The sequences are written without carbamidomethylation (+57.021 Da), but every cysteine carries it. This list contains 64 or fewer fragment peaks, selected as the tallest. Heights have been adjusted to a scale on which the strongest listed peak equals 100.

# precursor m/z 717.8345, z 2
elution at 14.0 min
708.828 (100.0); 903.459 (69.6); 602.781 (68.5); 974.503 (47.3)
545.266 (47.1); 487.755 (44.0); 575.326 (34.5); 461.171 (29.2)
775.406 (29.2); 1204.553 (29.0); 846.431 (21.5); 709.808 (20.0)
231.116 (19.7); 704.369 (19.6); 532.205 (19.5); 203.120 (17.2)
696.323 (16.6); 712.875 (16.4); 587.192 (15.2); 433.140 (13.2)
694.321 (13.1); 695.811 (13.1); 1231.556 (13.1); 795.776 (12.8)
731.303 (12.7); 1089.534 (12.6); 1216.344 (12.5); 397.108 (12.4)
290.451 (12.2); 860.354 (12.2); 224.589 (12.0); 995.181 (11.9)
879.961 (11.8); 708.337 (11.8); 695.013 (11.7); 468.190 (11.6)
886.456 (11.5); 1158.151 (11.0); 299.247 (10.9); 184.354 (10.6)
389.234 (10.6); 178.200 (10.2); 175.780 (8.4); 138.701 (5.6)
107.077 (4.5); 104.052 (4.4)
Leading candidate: MVDDAGAAESQRGK
Estimated confidence: 99%
PTMs: none
Calculated mass: 1433.6569 Da
Error: -1.7 ppm
Cleavages seen: 7 of 13
Precursor neutral mass: 1433.654 Da
Residues the ladder does not order: M1-V2, G6-A7, S10-K14
Peaks accounted for:
immonium M	104.05
a2	203.12
b2	231.12
b4	461.17
y10²⁺	487.76
b5	532.21
y11²⁺	545.27
y5	575.33
y12²⁺	602.78
y6	704.37
prec-H2O²⁺	708.83
b8	731.30
y7	775.41
b9	860.35
y9	903.46
y10	974.50
y11	1089.53
y12	1204.55

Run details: The sample: run type: standard. Fragmentation by HCD. Source: synthetic peptides.